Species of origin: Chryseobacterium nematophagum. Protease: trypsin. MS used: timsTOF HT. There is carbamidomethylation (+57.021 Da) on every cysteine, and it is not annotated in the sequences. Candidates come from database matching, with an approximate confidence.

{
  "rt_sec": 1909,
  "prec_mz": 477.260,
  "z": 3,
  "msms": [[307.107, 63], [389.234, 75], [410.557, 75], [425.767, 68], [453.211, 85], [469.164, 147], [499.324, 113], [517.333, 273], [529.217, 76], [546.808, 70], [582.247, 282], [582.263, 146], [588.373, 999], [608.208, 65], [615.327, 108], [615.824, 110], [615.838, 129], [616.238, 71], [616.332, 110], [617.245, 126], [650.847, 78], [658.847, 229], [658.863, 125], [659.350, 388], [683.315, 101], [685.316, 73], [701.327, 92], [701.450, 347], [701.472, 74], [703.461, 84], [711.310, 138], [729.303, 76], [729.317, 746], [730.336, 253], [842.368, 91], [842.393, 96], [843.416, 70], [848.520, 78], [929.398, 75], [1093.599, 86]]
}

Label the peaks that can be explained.
y10+++ = 410.557; b4 = 453.211; internal-SHDE = 469.164; y4-H2O = 499.324; y4 = 517.333; y9++ = 546.808; b5 = 582.247; y5 = 588.373; y10++ = 615.327; y10++ 13C = 615.824; y11++ = 658.847; a6 = 701.327; y6 = 701.450; b6-H2O = 711.310; b6 = 729.317; b7 = 842.393; y7 = 848.520

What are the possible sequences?
ISHDEFLAELKK (0.99)